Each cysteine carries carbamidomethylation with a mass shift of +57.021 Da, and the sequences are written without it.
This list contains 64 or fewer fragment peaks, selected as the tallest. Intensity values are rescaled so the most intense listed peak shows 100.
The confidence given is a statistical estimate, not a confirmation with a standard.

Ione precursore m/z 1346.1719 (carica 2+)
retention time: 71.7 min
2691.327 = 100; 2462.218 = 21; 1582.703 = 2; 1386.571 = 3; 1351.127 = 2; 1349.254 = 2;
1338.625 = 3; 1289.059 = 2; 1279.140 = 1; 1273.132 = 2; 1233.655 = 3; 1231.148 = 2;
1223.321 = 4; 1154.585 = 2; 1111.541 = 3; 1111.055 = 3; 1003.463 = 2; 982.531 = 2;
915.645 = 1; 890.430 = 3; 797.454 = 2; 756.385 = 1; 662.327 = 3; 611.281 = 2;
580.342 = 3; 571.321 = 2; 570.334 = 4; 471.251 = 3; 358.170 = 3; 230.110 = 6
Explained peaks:
230.11: y2+ +PN
358.17: y3+ +Q
471.25: y4+ +I
570.33: y5+ +V
797.45: y8+ +AGV
982.53: y10+ +NA
890.43: b8+
1111.06: b21++
2462.22: b23+ +IQ
1003.46: b19-NH3++
2691.33: prec+
Rank 1: TNGIFQTQADIDNYKNAAGVVIQPN
Estimated probability: 90%
Next best: nothing close
Modified residues: none | Formula: C117H183N33O40 | Calculated monoisotopic mass: 2690.3300 Da | Mass error: -0.3 ppm | Bonds covered: 7 of 24 | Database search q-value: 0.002 | Species: Flavobacterium johnsoniae | Termini: one end was not made by the enzyme | Stretches of unproven order: T1-Q8, A9-K15, N16-A17, A18-V20, P24-N25

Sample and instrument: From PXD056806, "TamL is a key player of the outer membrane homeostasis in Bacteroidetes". Sample origin: Flavobacterium johnsoniae. Experimental condition: medium: CYE medium. Proteins were subjected to digestion with trypsin. Acquired on timsTOF Pro.